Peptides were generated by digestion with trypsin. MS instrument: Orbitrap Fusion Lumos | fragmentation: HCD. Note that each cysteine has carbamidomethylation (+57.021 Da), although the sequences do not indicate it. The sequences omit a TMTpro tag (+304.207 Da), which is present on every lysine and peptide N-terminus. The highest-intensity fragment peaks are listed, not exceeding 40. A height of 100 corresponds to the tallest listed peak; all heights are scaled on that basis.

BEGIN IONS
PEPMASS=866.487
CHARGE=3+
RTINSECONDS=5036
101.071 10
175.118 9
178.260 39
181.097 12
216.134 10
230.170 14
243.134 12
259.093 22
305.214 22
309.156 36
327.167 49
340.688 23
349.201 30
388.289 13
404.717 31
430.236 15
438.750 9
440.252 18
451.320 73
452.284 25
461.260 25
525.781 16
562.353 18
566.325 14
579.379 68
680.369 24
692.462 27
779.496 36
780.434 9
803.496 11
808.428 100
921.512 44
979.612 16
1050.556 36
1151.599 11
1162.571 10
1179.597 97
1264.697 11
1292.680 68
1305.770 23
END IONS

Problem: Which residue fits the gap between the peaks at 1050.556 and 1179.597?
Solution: Observed 129.041, residue mass 129.043, matched to glutamate (E).

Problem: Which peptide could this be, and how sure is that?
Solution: FNNQIEELPTQISSLQK
Confidence: very strong

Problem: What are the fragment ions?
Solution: 101.07 [Q immonium]; 243.13 [int IE]; 259.09 [int EE]; 305.21 [tag ion]; 309.16 [int PTQ-H2O]; 327.17 [int PTQ]; 440.25 [int LPTQ]; 451.32 [y1]; 452.28 [b1]; 562.35 [y2-NH3]; 566.33 [b2]; 579.38 [y2]; 680.37 [b3]; 692.46 [y3]; 779.50 [y4]; 780.43 [a4]; 808.43 [b4]; 921.51 [b5]; 979.61 [y6]; 1050.56 [b6]; 1151.60 [a7]; 1162.57 [b7-NH3]; 1179.60 [b7]; 1292.68 [b8]; 1305.77 [y9]

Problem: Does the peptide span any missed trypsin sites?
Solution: No site was missed.

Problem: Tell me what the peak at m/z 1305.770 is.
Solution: The m/z 1305.770 peak is y9, meaning the last 9 residues (PTQISSLQK), charge 1+.